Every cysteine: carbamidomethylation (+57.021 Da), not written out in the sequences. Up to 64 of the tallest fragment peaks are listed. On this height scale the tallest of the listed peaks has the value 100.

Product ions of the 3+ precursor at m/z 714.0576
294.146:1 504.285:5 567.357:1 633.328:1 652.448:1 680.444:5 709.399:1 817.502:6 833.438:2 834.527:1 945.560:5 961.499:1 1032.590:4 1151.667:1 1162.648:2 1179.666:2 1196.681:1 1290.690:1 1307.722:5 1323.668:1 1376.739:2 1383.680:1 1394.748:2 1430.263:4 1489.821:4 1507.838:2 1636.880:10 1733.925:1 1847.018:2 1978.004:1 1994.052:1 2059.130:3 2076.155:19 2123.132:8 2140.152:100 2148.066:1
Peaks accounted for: y2+ +M(+15.99)K (294.146), y4+ +PI (504.285), y5+ +E (633.328), y7+ +SL (833.438), y8+ +Q (961.499), y11+ +QSF (1323.668), b5+ (567.357), b6+ +L (680.444), b7+ +H (817.502), b8+ +Q (945.560), b9+ +S (1032.590), b10+ +F (1179.666), b11+ +Q (1307.722), b12+ +S (1394.748), b13+ +L (1507.838), b14+ +E (1636.880), b15+ +P (1733.925), b16+ +I (1847.018), b17+ +M(+15.99) (1994.052), b10-NH3+ (1162.648), b11-NH3+ (1290.690), b12-H2O+ (1376.739), b13-H2O+ (1489.821), a6+ (652.448), a10+ (1151.667), p+ (2140.152)
Likeliest peptide: RPLSLLHQSFQSLEPIM(+15.99)K
Certainty: confident
Mass error: -0.0 ppm
Explained intensity: 81%
Protein: Midasin (Mdn1, A2ANY6)
Residues: 2032-2049
Protein's organism: Mus musculus
Measured neutral mass: 2139.151 Da

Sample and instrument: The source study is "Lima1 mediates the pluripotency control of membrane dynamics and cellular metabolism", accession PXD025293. The sample analysed here came from Mus musculus. Sample details: treatment: proximity-dependent biotinylation of Lima1 interactors; extract: anti-biotin antibody enrichment of biotinylated peptides. The proteins had been digested by trypsin. The instrument in this experiment was timsTOF Pro. These are deconvoluted peaks, so an ion of higher charge, the precursor included, can appear at its 1+ m/z.